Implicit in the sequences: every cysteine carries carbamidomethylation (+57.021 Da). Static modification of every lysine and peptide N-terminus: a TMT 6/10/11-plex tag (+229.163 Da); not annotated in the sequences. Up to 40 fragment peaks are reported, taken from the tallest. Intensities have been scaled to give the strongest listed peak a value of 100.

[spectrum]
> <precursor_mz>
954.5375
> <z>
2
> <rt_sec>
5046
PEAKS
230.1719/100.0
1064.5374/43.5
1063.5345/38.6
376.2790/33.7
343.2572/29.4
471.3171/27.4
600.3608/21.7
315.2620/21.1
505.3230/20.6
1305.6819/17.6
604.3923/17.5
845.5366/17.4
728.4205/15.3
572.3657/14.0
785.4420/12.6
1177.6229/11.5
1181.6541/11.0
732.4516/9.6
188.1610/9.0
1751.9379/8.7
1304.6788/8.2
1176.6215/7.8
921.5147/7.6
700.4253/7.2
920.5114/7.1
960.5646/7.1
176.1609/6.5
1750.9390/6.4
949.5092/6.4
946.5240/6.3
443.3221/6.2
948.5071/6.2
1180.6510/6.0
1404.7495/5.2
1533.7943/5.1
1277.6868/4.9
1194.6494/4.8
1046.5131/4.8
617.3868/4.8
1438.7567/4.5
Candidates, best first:
  LQEQGYDLQVEK: 99%
Error: +10.4 ppm | Share of listed intensity explained: 82% | Bond coverage: 11 of 11 | Precursor neutral mass: 1907.060 Da | Stretches of unproven order: none
Peaks accounted for:
- 230.17: whole tag
- 1064.54: b7 13C
- 1063.53: b7
- 376.28: y1
- 343.26: b1
- 471.32: b2
- 600.36: b3
- 315.26: a1
- 505.32: y2
- 604.39: y3
- 845.54: y5
- 728.42: b4
- 572.37: a3
- 785.44: b5
- 732.45: y4
- 1304.68: b9
- 1176.62: b8
- 921.51: a6 13C
- 700.43: a4
- 920.51: a6
- 960.56: y6
- 949.51: b6 13C
- 443.32: a2
- 948.51: b6
- 1180.65: y8
- 1046.51: b7-NH3

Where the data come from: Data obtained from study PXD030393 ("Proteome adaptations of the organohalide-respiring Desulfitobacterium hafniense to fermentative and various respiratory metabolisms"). Sample organism: Desulfitobacterium hafniense DCB-2. Desulfitobacterium hafniense strain DCB-2 was grown in six conditions (pyruvate fermentation and five respiratory combinations of electron donors: pyruvate, lactate, H2; and acceptors: fumarate, the organohalide 3-chloro-4-hydroxyphenylacetate) to identify proteins linked to each energy metabolism. Triplicate cultures (18 samples) were split over two TMT10plex sets with a pooled bridge channel, each set fractionated into 12 OFF-Gel fractions. Experimental condition: strain: DCB-2; material: cells; extract: OFF-Gel peptide fraction; fraction: 01. The enzyme used for digestion was trypsin. Setup: Orbitrap Fusion Lumos, HCD.